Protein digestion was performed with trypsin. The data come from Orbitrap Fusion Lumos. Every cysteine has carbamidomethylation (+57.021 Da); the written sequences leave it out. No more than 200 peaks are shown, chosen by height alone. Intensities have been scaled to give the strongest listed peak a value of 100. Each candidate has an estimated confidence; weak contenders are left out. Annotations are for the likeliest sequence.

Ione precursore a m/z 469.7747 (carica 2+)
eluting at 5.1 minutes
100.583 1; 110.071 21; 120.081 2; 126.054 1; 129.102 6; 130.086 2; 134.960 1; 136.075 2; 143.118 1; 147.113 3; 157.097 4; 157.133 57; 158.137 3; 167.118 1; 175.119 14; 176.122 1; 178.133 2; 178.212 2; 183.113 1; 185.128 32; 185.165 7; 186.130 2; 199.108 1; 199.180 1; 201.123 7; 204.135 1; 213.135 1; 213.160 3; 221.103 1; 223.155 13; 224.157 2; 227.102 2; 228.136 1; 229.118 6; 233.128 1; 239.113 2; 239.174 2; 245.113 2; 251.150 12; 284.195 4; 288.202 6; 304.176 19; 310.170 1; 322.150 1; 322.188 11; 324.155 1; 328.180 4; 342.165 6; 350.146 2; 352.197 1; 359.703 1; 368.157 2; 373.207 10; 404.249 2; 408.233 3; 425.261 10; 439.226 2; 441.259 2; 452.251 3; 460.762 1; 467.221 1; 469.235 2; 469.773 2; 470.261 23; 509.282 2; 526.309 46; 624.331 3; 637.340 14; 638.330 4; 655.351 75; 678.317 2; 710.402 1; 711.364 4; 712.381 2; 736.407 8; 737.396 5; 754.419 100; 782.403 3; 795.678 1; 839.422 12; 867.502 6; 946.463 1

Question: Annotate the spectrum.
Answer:
| m/z | ion |
|---|---|
| 175.119 | y1 +R |
| 288.202 | y2 +L |
| 425.261 | y3 +H |
| 526.309 | y4 +T |
| 655.351 | y5 +E |
| 328.180 | y5^2 |
| 754.419 | y6 +V |
| 867.502 | y7 +L |
| 185.128 | b2 +AL |
| 284.195 | b3 +V |
| 408.233 | y3-17 |
| 509.282 | y4-17 |
| 637.340 | y5-18 |
| 638.330 | y5-17 |
| 736.407 | y6-18 |
| 737.396 | y6-17 |
| 167.118 | b2-18 |
| 157.133 | a2 |
| 469.773 | parent^2 |
| 185.165 | internal LV-28 |
| 201.123 | internal VE-28 |
| 213.160 | internal LV |
| 221.103 | internal TH-18 |
| 223.155 | internal HL-28 |
| 229.118 | internal VE |
| 239.113 | internal TH |
| 251.150 | internal HL |
| 350.146 | internal ETH-18 |
| 352.197 | internal THL |
| 368.157 | internal ETH |
| 467.221 | internal VETH |
| 110.071 | imm H |
| 158.137 | a2 isotope |
| 176.122 | y1 isotope |
| 186.130 | b2 isotope |
| 224.157 | internal HL-28 isotope |

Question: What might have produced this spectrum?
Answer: ALVETHLR [0.99]